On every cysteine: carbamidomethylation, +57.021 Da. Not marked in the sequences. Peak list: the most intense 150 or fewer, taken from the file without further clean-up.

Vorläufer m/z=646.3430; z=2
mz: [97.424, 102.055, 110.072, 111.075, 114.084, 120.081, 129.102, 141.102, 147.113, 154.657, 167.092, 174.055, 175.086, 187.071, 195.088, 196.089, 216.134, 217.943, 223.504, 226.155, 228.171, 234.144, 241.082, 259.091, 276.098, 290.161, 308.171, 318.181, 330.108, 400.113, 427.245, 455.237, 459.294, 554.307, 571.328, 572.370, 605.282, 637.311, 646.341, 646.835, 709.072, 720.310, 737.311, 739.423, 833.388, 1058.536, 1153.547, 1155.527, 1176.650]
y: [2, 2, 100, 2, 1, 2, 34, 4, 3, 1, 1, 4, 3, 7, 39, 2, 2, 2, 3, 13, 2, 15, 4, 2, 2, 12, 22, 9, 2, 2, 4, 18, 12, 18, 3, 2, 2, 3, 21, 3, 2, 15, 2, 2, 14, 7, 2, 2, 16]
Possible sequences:
1. DWRFDIPKSK - 99%
Molecular formula: C60H90N16O16; Monoisotopic mass: 1290.6721 Da; Error: -0.5 ppm; Backbone bonds with an ion: 6 of 9; From protein: Uncharacterized protein (NVIE_010650, A0A060HNZ6); Position in protein: 133-142; Order taken from the database: W2-F4, P7-K8
Peak annotations: 120.081 is imm. F, 129.102 is y1-H2O, 147.113 is y1, 216.134 is y2-H2O, 234.144 is y2, 459.294 is y4, 572.370 is y5, 605.282 is b4, 646.341 is precursor^2, 720.310 is b5, 833.388 is b6, 1058.536 is b8, 1176.650 is y9

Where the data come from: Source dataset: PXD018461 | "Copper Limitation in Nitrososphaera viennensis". The biological material was derived from Nitrososphaera viennensis EN76. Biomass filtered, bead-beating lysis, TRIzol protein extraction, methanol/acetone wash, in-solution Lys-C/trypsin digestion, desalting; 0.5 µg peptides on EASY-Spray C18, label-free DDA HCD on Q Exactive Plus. Sample details: strain: EN76; material: cells; treatment: copper limitation (TETA chelator); time: 13 days; extract: TRIzol protein extract. Digest: trypsin. The spectra were recorded on Q Exactive Plus. The peak lists were processed by MaxQuant, which moves fragments of known charge to their 1+ m/z.